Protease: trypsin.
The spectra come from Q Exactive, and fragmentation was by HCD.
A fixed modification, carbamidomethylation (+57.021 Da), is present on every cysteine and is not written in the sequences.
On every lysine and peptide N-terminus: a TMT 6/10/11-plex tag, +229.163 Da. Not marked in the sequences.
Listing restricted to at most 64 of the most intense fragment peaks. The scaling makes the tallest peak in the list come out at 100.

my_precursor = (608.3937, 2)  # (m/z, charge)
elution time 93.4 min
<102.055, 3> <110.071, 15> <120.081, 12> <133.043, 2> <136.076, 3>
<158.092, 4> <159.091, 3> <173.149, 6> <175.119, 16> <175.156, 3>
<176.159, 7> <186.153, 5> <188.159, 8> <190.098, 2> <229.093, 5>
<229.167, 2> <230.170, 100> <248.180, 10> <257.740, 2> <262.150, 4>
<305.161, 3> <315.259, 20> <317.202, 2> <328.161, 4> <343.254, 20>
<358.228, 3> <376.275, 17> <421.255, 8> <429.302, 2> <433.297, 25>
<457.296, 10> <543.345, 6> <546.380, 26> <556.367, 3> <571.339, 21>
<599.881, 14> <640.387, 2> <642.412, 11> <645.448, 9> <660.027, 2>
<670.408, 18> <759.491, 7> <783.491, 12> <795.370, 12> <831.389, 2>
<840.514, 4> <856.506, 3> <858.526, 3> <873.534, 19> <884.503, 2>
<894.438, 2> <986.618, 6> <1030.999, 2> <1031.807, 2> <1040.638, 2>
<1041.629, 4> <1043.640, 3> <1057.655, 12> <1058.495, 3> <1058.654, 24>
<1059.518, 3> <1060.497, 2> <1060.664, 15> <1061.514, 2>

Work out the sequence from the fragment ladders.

With m/z 608.3937 and charge 2+, the precursor has a neutral mass of 1214.773 Da.

y series, read from the C-terminus, beginning at water plus a proton (19.018):
y1 376.275: +357.257 = K(+229.16)
y2 433.297: +57.022 = G
y3 546.380: +113.083 = L/I
y4 645.448: +99.068 = V
y5 759.491: +114.043 = N
y6 873.534: +114.043 = N
How far from the last y ion to MH+? 342.25 = L/I with the terminal +229.16

b-ion series, N-terminus onward, starting at 1.007 (a proton):
b1 343.254: +342.247 = L/I with the terminal +229.16
b2 457.296: +114.042 = N
b3 571.339: +114.043 = N
b4 670.408: +99.069 = V
b5 783.491: +113.083 = L/I
b6 840.514: +57.023 = G
From the end of the b ladder to the whole peptide (MH+, less water): 357.26 = K(+229.16)

Assigned peptide INNVLGK, theoretical mass 1214.775 Da. The mass differences alone cannot distinguish L from I.

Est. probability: 99%
Assignments: 229.093 -> int. NN, 230.170 -> tag ion, 315.259 -> a1+, 328.161 -> int. NNV, 343.254 -> b1+, 376.275 -> y1+, 429.302 -> a2+, 433.297 -> y2+, 457.296 -> b2+, 543.345 -> a3+, 546.380 -> y3+, 571.339 -> b3+, 599.881 -> precursor-NH3++, 642.412 -> a4+, 645.448 -> y4+, 670.408 -> b4+, 759.491 -> y5+, 783.491 -> b5+, 840.514 -> b6+, 856.506 -> y6-NH3+, 873.534 -> y6+